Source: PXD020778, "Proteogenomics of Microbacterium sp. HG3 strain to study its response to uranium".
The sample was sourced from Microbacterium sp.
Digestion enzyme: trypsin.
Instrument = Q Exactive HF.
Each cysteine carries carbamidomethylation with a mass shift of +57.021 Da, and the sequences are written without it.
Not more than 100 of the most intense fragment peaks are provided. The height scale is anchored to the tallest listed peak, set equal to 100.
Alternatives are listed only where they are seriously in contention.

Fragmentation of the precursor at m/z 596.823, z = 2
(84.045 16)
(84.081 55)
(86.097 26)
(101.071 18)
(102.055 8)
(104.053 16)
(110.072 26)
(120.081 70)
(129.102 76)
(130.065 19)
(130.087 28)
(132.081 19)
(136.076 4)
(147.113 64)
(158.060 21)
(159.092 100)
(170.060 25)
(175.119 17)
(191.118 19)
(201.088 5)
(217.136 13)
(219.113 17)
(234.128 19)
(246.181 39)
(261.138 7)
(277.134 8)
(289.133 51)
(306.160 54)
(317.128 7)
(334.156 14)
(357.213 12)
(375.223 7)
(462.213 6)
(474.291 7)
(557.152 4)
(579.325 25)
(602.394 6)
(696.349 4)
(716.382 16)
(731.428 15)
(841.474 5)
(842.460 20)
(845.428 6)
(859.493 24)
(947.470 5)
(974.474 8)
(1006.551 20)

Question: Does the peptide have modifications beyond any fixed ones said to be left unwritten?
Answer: No, none to report.

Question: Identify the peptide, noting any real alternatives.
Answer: WFQEKVEVK
Reliability: high, 99%

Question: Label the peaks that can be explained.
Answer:
y1 147.11
y2 246.18
y3 375.22
y4 474.29
y5 602.39
y6 731.43
y7 859.49
y8 1006.55
b2 334.16
b3 462.21
b7 947.47
y1-H2O 129.10
y1-NH3 130.09
y3-H2O 357.21
y7-H2O 841.47
y7-NH3 842.46
a2 306.16
E-H2O immonium 84.05
K-NH3 immonium 84.08
Q immonium 101.07
E immonium 102.06
F immonium 120.08
W immonium 159.09

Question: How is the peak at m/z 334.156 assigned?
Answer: The signal at m/z 334.156 is annotated b2: the first 2 residues (WF), charge 1+.

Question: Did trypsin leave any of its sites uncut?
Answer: 1, on the C-terminal side of K5.

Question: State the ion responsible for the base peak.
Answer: You are looking at W immonium at m/z 159.092, which corresponds to the immonium ion of tryptophan.